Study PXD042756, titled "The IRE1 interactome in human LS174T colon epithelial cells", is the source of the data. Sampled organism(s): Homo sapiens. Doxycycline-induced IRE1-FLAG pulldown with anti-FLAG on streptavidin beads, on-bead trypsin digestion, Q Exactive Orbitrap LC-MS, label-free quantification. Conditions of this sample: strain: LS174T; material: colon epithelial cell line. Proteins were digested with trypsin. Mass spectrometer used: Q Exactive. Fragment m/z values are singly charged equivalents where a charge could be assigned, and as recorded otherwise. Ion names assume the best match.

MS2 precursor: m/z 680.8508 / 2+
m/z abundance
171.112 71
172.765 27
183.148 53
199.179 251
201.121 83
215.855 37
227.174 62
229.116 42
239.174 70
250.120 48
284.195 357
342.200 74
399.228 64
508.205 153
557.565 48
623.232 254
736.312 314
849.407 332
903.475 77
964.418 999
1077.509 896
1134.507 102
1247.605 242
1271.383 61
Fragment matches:
- y2 +CK, 250.12
- y4 +EE, 508.21
- y5 +D, 623.23
- y6 +L, 736.31
- y7 +L, 849.41
- y8 +D, 964.42
- y9 +L, 1077.51
- y11 +GI, 1247.61
- b2 +LG, 171.11
- b3 +I, 284.20
- int(IL-CO), 199.18
- int(LD-CO), 201.12
- int(IL), 227.17
- int(LD), 229.12
- int(ILD), 342.20
Possible sequences: {"LGILDLLDEECK": 0.90}
Chemical formula: C59H101N13O21S; Calculated monoisotopic mass: 1359.6956 Da; Backbone bonds with an ion: 9 of 11; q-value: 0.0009; Precursor neutral mass: 1359.687 Da